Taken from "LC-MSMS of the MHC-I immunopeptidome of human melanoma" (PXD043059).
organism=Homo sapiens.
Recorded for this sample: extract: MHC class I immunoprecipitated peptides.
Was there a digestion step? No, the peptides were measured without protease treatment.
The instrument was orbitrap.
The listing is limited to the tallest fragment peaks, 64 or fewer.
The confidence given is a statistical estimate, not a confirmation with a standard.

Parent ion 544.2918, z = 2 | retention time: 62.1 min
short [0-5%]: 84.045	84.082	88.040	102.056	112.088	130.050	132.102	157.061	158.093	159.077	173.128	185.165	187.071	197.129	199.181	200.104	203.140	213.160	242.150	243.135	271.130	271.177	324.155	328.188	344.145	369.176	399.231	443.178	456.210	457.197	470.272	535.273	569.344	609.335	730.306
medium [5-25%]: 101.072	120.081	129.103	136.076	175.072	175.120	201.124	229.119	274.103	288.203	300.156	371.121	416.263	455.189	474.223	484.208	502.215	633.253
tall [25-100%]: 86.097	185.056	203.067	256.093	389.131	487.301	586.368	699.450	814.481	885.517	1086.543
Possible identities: {"DSADLVAQLR": "99%"}
Modifications: none
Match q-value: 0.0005
From protein: T-complex protein 1 subunit beta (CCT2, P78371)
Location: 457-466
Species: Homo sapiens
Measured neutral mass: 1086.569 Da
Residues the ladder does not order: D1-S2
Matched peaks: y(4) 487.301 | y(5) 586.368 | y(7) 814.481 | y(6) 699.450 | imm. L/I 86.097 | b(4) 389.131 | b(3)-H2O 256.093 | y(8) 885.517 | b(2) 203.067 | b(2)-H2O 185.056 | a(2) 175.072 | y(1) 175.120 | y(3) 416.263 | b(3) 274.103 | b(5) 502.215 | b(4)-H2O 371.121 | y(2) 288.203 | internal DL 229.119 | internal DL-CO 201.124 | internal ADL 300.156 | b(5)-H2O 484.208 | imm. Q 101.072 | a(5) 474.223 | a(1) 88.040 | internal SA 159.077 | internal AD 187.071 | internal QL 242.150 | y(4)-NH3 470.272 | imm. Q-NH3 84.045 | internal LV-CO 185.165 | imm. R-NH3 112.088 | y(3)-NH3 399.231 | internal LV 213.160 | y(1)-NH3 158.093 | internal AQ 200.104 | internal DLV 328.188 | y(2)-NH3 271.177 | y(5)-NH3 569.344